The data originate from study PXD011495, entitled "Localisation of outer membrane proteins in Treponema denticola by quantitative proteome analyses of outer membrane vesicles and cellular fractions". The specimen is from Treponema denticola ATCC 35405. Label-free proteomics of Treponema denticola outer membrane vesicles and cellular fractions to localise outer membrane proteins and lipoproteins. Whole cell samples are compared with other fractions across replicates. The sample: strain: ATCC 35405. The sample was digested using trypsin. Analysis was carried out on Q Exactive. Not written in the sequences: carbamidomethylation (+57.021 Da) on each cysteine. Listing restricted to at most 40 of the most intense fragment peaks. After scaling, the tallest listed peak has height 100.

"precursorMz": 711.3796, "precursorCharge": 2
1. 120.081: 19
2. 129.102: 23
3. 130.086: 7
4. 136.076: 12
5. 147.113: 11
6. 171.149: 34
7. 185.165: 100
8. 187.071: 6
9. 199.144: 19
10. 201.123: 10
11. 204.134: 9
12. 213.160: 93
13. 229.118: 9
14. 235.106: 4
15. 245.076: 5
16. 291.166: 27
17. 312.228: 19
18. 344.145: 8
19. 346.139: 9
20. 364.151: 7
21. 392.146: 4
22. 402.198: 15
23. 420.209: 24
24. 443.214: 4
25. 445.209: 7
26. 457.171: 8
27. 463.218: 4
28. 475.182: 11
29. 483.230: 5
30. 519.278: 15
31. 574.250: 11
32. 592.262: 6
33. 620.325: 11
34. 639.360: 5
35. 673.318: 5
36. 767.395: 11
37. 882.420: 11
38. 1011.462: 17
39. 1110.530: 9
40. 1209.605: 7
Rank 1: LVVVEDFTVESGK - secure
PTMs: none | Elemental formula: C64H104N14O22 | Precursor mass error: -0.2 ppm | Explained intensity: 87% | Cleavages seen: 11 of 12 | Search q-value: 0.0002 | Protein match: Large ribosomal subunit protein uL4 (rplD, P61070) | Residues: 122-134 | Species: Treponema denticola | Measured neutral mass: 1420.745 Da | Residues the ladder does not order: L1-V2
Fragment matches:
1. 120.081: 19 imm. F
2. 129.102: 23 y1-H2O
3. 130.086: 7 y1-NH3
4. 136.076: 12 ?
5. 147.113: 11 y1
6. 171.149: 34 int. VV-CO
7. 185.165: 100 a2
8. 187.071: 6 ?
9. 199.144: 19 int. VV
10. 201.123: 10 int. TV
11. 204.134: 9 y2
12. 213.160: 93 b2
13. 229.118: 9 int. VE
14. 235.106: 4 ?
15. 245.076: 5 int. ED
16. 291.166: 27 y3
17. 312.228: 19 b3
18. 344.145: 8 int. VED
19. 346.139: 9 int. DFT-H2O
20. 364.151: 7 int. DFT
21. 392.146: 4 int. EDF
22. 402.198: 15 y4-H2O
23. 420.209: 24 y4
24. 443.214: 4 int. VVED
25. 445.209: 7 ?
26. 457.171: 8 ?
27. 463.218: 4 int. DFTV
28. 475.182: 11 ?
29. 483.230: 5 ?
30. 519.278: 15 y5
31. 574.250: 11 ?
32. 592.262: 6 ?
33. 620.325: 11 y6
34. 639.360: 5 ?
35. 673.318: 5 ?
36. 767.395: 11 y7
37. 882.420: 11 y8
38. 1011.462: 17 y9
39. 1110.530: 9 y10
40. 1209.605: 7 y11